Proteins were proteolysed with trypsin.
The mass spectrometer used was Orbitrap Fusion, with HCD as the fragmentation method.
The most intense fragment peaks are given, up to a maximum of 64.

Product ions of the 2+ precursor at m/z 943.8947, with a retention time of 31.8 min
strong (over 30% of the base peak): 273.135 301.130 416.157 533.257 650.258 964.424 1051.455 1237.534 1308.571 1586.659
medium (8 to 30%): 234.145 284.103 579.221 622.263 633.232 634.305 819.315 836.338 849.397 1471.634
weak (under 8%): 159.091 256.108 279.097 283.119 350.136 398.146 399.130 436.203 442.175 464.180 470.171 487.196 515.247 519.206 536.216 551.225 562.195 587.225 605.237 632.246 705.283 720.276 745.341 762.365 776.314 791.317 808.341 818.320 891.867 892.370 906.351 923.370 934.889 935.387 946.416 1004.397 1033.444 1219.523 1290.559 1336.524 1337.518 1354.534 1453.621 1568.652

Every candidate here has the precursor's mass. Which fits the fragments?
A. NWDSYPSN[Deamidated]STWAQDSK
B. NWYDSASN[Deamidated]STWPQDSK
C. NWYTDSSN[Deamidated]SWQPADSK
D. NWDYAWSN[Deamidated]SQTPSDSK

Candidate D: NWDYAWSN[Deamidated]SQTPSDSK.

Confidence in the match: high, 99%
Matched peaks: 159.091 [immonium W] | 234.145 [y(2)+] | 273.135 [a(2)+] | 279.097 [internal DY] | 283.119 [b(2)-H2O+] | 284.103 [b(2)-NH3+] | 301.130 [b(2)+] | 350.136 [internal DYA] | 398.146 [b(3)-H2O+] | 399.130 [b(3)-NH3+] | 416.157 [b(3)+] | 436.203 [y(4)+] | 515.247 [y(5)-H2O+] | 533.257 [y(5)+] | 536.216 [internal WDYA] | 551.225 [a(4)+] | 562.195 [b(4)-NH3+] | 579.221 [b(4)+] | 622.263 [a(5)+] | 632.246 [b(5)-H2O+] | 633.232 [b(5)-NH3+] | 634.305 [y(6)+] | 650.258 [b(5)+] | 745.341 [y(7)-NH3+] | 762.365 [y(7)+] | 808.341 [a(6)+] | 818.320 [b(6)-H2O+] | 819.315 [b(6)-NH3+] | 836.338 [b(6)+] | 849.397 [y(8)+] | 906.351 [b(7)-NH3+] | 923.370 [b(7)+] | 934.889 [precursor-H2O++] | 935.387 [precursor-NH3++] | 946.416 [y(9)-H2O+] | 964.424 [y(9)+] | 1033.444 [y(10)-H2O+] | 1051.455 [y(10)+] | 1219.523 [y(11)-H2O+] | 1237.534 [y(11)+] | 1290.559 [y(12)-H2O+] | 1308.571 [y(12)+] | 1336.524 [b(11)-H2O+] | 1337.518 [b(11)-NH3+] | 1354.534 [b(11)+] | 1453.621 [y(13)-H2O+] | 1471.634 [y(13)+] | 1568.652 [y(14)-H2O+] | 1586.659 [y(14)+]